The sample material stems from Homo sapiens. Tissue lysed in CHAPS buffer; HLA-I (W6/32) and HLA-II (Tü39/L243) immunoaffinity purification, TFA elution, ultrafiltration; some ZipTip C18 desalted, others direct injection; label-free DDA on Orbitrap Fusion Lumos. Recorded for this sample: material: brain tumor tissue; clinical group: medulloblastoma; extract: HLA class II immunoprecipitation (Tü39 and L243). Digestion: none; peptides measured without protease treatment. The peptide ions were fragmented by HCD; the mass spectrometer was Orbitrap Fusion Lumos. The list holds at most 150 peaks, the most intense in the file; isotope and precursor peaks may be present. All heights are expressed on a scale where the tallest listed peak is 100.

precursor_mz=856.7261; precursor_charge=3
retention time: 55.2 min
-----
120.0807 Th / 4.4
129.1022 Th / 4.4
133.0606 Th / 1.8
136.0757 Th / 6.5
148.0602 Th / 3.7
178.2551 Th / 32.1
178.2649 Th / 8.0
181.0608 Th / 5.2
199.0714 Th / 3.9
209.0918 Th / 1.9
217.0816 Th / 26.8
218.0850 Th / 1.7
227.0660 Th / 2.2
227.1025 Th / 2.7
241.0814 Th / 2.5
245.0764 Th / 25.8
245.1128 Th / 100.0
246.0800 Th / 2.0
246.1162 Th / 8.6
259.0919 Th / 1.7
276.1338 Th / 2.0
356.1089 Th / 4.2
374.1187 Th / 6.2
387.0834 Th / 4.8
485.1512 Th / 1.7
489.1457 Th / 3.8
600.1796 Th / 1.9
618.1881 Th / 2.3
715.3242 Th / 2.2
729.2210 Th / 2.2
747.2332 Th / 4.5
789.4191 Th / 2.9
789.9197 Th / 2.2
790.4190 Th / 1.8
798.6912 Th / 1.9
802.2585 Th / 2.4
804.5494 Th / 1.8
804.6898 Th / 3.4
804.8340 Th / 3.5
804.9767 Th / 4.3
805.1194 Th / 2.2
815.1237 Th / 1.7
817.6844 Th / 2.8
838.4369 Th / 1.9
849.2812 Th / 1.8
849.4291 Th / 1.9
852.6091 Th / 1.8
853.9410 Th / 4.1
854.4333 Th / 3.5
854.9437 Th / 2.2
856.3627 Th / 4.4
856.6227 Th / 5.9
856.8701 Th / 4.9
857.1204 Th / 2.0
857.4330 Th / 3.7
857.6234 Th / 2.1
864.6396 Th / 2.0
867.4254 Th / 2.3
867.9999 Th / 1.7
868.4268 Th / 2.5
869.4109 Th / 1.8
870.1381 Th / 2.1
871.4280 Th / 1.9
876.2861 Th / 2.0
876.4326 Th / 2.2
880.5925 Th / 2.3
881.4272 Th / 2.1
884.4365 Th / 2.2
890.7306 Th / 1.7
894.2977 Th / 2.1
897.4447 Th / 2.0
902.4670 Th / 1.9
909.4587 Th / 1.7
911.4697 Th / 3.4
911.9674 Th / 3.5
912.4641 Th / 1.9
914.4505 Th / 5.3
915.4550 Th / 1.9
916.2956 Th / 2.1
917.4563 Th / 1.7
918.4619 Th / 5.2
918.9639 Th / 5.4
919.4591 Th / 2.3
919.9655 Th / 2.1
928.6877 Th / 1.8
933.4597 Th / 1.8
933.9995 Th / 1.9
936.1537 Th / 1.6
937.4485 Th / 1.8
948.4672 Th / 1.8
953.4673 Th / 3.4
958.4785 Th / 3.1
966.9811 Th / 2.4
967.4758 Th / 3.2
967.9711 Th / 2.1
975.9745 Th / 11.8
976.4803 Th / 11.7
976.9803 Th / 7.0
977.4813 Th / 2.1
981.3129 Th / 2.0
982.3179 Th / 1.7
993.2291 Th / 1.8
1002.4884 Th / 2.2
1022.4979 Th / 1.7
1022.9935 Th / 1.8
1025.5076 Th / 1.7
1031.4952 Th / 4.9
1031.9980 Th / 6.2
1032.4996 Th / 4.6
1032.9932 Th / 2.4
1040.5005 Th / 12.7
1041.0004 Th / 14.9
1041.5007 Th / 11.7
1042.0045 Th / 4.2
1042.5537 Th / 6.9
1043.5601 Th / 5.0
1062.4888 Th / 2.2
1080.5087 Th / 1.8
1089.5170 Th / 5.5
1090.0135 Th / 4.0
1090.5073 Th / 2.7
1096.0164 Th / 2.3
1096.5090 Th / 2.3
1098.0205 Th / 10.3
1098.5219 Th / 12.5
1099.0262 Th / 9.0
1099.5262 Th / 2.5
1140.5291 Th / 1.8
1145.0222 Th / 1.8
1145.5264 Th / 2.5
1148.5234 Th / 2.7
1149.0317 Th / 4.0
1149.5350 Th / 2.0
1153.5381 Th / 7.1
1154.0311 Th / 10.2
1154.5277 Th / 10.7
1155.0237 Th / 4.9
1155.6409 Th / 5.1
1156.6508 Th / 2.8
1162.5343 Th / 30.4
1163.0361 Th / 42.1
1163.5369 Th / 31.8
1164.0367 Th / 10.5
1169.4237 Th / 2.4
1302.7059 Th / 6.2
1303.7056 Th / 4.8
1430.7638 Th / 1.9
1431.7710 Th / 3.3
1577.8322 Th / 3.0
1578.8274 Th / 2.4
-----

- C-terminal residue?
  E, that is, glutamate.

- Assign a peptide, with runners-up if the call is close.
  {"DEEDEEFQFIKKAKEQEAEPE": "very strong"}

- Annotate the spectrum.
  148.06 (y1); 245.11 (y2); 911.47 (y15^2); 245.08 (b2); 374.12 (b3); 489.15 (b4); 618.19 (b5); 747.23 (b6); 894.30 (b7); 1169.42 (b9); 869.41 (b14^2); 1062.49 (b17^2); 1162.53 (b19^2); 227.10 (y2-H2O); 902.47 (y15-H2O^2); 966.98 (y16-H2O^2); 967.48 (y16-NH3^2); 227.07 (b2-H2O); 356.11 (b3-H2O); 600.18 (b5-H2O); 729.22 (b6-H2O); 876.29 (b7-H2O); 217.08 (a2); 241.08 (internal-EE-H2O); 259.09 (internal-EE); 276.13 (internal-FQ); 120.08 (imm(F)); 218.09 (a2+i); 246.08 (b2+i); 246.12 (y2+i); 911.97 (y15^2+i); 912.46 (y15^2+2i); 967.97 (y16-NH3^2+i); 1163.04 (b19^2+i); 1163.54 (b19^2+2i); 1164.04 (b19^2+3i)